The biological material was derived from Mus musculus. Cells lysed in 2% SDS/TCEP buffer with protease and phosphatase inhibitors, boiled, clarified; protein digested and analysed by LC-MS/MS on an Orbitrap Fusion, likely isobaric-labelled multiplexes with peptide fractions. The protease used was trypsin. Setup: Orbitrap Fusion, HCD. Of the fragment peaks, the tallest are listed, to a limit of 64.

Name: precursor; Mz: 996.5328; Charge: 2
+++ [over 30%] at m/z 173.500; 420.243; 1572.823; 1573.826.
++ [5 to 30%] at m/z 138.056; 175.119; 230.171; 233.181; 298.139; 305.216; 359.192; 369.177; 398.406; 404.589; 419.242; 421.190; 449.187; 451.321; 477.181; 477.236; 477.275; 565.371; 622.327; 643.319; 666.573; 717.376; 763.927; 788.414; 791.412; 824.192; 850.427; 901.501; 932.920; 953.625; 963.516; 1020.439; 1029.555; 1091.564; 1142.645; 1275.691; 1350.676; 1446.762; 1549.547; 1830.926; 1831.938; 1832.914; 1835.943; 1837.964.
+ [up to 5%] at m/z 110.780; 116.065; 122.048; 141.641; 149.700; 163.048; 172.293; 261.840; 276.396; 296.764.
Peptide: [TMTpro]-DPAEALQLPMGYVQR (prob. 0.99)
Modified residues: a TMTpro tag on the N-terminus
Chemical formula: C82[13C]7H143N21[15N]2O26S
Share of listed intensity explained: 39%
Cleavages seen: 8 of 14
Neutral mass: 1991.051 Da
Residues whose order the peaks leave open: P2-E4, P9-M10, G11-Q14
Annotation:
y1 175.119
internal-PAE 298.139
cleaved tag 305.216
internal-PAEA 369.177
b1 420.243
internal-PMGY 449.187
y5 622.327
b4 717.376
b5 788.414
y7 850.427
b6 901.501
y8 963.516
b7 1029.555
y9 1091.564
b8 1142.645
y11 1275.691
y14 1572.823